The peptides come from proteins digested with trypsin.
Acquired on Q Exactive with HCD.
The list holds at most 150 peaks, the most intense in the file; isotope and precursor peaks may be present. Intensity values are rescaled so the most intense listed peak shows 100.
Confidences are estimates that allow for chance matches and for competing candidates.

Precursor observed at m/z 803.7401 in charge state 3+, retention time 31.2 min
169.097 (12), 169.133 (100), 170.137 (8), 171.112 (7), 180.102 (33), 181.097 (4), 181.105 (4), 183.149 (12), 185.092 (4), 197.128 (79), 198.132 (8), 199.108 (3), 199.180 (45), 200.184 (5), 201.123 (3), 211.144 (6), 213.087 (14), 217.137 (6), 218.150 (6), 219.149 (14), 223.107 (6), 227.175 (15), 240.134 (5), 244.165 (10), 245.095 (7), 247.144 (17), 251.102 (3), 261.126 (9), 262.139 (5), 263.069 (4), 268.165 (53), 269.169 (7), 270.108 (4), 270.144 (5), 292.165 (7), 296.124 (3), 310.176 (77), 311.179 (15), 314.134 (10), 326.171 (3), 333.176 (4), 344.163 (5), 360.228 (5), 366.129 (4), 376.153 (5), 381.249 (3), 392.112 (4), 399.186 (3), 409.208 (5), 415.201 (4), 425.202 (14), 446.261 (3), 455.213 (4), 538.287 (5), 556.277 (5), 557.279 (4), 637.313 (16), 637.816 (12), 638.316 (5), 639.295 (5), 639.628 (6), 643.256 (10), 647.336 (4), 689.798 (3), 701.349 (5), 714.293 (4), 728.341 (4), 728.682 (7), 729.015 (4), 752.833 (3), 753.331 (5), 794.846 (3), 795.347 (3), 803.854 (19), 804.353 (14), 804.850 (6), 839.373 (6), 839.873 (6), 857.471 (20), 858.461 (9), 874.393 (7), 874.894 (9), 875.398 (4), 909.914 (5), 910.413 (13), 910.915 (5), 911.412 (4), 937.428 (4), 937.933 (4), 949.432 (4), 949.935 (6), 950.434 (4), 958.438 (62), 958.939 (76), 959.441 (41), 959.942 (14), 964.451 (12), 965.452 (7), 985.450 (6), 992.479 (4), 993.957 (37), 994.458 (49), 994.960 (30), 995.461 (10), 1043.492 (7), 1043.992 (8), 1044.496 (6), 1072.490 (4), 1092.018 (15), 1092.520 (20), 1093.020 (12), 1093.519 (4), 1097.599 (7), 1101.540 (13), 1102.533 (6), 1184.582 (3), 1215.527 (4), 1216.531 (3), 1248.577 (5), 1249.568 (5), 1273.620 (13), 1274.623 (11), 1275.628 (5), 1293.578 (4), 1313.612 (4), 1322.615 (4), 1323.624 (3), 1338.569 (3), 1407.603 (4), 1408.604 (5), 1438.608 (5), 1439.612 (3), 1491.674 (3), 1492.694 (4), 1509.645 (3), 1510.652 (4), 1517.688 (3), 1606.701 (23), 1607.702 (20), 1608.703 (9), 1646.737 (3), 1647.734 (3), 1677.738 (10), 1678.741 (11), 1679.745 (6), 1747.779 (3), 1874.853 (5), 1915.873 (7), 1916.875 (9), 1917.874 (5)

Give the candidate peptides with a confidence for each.
IIPVAPATEEDWRTEYLDYK (confidence 99%)

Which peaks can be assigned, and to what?
199.180: a2; 200.184: a2 isotope; 227.175: b2; 240.134: internal APA; 268.165: internal PVA; 269.169: internal PVA isotope; 270.144: internal PAT; 292.165: y2-H2O; 310.176: y2; 311.179: y2 isotope; 381.249: internal IPVA; 399.186: internal PATE; 425.202: y3; 538.287: y4; 637.313: y9++; 637.816: y9++ isotope; 638.316: y9++ 2nd isotope; 643.256: internal PATEED; 701.349: y5; 874.393: y13++; 874.894: y13++ isotope; 875.398: y13++ 2nd isotope; 909.914: y14++; 949.432: y15-H2O++; 949.935: y15-H2O++ isotope; 950.434: y15-H2O++ 2nd isotope; 958.438: y15++; 958.939: y15++ isotope; 959.441: y15++ 2nd isotope; 959.942: y15++ 3rd isotope; 985.450: y16-NH3++; 993.957: y16++; 994.458: y16++ isotope; 994.960: y16++ 2nd isotope; 995.461: y16++ 3rd isotope; 1043.492: y17++; 1043.992: y17++ isotope; 1044.496: y17++ 2nd isotope; 1092.018: y18++; 1092.520: y18++ isotope; 1093.020: y18++ 2nd isotope; 1093.519: y18++ 3rd isotope; 1273.620: y9; 1274.623: y9 isotope; 1275.628: y9 2nd isotope; 1517.688: y11; 1646.737: y12; 1647.734: y12 isotope; 1747.779: y13; 1915.873: y15; 1916.875: y15 isotope; 1917.874: y15 2nd isotope

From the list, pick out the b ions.
b2.

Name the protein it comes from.
Gamma-glutamyl phosphate reductase (proA, A3DC22, Acetivibrio thermocellus), residues 292 to 311.

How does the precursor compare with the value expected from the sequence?
+3.5 ppm, based on a calculated m/z of 803.7373.